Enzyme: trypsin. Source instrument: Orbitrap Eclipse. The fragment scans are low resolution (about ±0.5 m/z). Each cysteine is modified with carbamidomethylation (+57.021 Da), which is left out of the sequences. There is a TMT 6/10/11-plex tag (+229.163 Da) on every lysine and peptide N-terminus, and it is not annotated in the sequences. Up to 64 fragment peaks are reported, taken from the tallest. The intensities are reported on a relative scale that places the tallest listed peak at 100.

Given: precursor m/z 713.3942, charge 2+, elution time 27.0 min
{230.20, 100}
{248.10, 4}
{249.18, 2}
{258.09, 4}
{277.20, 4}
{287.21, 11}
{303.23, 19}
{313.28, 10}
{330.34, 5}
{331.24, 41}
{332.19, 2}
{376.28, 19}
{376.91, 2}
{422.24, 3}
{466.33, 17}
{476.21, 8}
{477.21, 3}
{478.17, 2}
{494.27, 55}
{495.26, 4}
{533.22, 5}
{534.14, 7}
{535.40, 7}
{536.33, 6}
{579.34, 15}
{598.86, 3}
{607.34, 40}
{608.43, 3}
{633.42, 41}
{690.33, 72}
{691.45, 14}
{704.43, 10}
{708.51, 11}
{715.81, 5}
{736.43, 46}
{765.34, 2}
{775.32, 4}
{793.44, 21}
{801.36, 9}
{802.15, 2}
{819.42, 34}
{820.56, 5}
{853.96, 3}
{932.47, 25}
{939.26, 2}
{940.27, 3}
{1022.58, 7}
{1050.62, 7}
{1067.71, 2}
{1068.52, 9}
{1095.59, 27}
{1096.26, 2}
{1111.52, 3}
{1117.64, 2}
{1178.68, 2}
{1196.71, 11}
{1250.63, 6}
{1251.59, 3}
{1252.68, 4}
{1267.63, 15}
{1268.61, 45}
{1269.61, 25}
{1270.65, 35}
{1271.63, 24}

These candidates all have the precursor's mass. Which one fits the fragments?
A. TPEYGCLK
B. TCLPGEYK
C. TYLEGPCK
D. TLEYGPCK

Answer: C

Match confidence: confident
Annotation: [(303.23, "a1"), (331.24, "b1"), (376.28, "y1"), (466.33, "a2"), (476.21, "b2-H2O"), (494.27, "b2"), (495.26, "b2 M+1"), (536.33, "y2"), (579.34, "a3"), (607.34, "b3"), (608.43, "b3 M+1"), (633.42, "y3"), (690.33, "y4"), (691.45, "y4 M+1"), (704.43, "parent-H2O++"), (708.51, "a4"), (736.43, "b4"), (775.32, "b5-H2O"), (793.44, "b5"), (801.36, "y5-H2O"), (819.42, "y5"), (820.56, "y5 M+1"), (932.47, "y6"), (1022.58, "a7"), (1050.62, "b7"), (1095.59, "y7")]